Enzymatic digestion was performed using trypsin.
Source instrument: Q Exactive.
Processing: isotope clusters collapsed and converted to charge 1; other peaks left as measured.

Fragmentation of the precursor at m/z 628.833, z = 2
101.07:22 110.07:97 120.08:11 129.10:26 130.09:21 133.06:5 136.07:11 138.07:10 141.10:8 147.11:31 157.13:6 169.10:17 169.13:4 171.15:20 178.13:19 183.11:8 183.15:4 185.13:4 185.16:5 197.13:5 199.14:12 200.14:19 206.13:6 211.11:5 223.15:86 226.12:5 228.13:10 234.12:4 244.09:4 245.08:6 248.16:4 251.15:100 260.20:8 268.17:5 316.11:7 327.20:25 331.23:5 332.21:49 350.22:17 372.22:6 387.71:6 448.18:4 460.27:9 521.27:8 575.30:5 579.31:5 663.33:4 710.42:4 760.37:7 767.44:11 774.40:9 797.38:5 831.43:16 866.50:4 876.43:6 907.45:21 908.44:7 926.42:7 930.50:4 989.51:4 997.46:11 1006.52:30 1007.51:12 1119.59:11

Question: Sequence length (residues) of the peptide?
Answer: The peptide has 11 residues.

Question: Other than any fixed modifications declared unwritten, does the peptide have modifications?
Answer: No, nothing to report.

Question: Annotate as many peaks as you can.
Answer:
147.11 → y1 +K
260.20 → y2 +I
331.23 → y3 +A
460.27 → y4 +E
575.30 → y5 +D
760.37 → y7 +GQ
907.45 → y8 +F
1006.52 → y9 +V
1119.59 → y10 +L
251.15 → b2 +HL
350.22 → b3 +V
797.38 → b7
926.42 → b8 +E
997.46 → b9 +A
129.10 → y1-H2O
130.09 → y1-NH3
332.21 → b3-H2O
223.15 → a2
157.13 → internal-AI-CO
185.13 → internal-AI
244.09 → internal-QD
245.08 → internal-DE
316.11 → internal-DEA
448.18 → internal-FGQD
101.07 → imm Q
110.07 → imm H
120.08 → imm F

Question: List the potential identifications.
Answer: HLVFGQDEAIK
Confidence: very high
Close rivals: none

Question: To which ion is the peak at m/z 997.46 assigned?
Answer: The peak at m/z 997.46 is the ion b9, which here means the first 9 residues (HLVFGQDEA), charge 1+.

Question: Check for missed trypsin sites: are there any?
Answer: No site was missed.